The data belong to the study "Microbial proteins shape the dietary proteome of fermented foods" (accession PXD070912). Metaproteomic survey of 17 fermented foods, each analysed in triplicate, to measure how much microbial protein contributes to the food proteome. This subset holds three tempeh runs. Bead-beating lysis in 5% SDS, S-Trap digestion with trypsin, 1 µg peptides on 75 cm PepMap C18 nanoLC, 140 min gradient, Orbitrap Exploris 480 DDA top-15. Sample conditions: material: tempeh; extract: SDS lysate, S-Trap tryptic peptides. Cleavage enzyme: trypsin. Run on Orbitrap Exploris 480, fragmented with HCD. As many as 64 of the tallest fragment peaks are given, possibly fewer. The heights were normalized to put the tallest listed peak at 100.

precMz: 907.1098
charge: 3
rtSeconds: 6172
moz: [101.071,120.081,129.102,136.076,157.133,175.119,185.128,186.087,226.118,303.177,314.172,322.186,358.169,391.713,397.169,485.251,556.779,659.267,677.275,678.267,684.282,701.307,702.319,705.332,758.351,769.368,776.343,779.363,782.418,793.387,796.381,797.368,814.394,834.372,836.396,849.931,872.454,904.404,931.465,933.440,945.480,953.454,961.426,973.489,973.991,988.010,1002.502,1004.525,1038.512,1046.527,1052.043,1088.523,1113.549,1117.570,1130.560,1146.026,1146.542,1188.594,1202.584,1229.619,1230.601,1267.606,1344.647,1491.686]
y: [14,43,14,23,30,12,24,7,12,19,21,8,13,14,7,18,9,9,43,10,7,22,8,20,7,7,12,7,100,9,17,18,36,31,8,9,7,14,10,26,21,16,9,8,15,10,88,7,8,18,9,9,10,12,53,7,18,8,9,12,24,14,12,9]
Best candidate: LDATANDIPSETFDVQGYPTVYFR
Confidence in the match: 90%
PTMs: none
Formula: C123H179N29O41
Calculated mass: 2718.2813 Da
Precursor mass error: +9.6 ppm
Bond coverage: 11 of 23
Order taken from the database: L1-D7, P9-F13, P19-V21
Fragment matches: [(175.119, "y1"), (322.186, "y2"), (485.251, "y3"), (782.418, "y6"), (391.713, "y6++"), (945.480, "y7"), (1002.502, "y8"), (1130.560, "y9"), (1229.619, "y10"), (1344.647, "y11"), (953.454, "y16++"), (701.307, "b7"), (814.394, "b8"), (556.779, "y9-H2O++"), (684.282, "b7-NH3"), (796.381, "b8-H2O"), (797.368, "b8-NH3"), (186.087, "internal AN"), (358.169, "internal ATAN"), (677.275, "internal PSETFD"), (101.071, "immonium Q"), (120.081, "immonium F"), (136.076, "immonium Y")]
Likely interfering peptide: AIELDTESDGKELQAALVEWTDQR (3+), giving b2 185.128, y2 303.177, b3 314.172, y5 705.332, y6 834.372, y7 933.440, y8 1046.527, y10 1188.594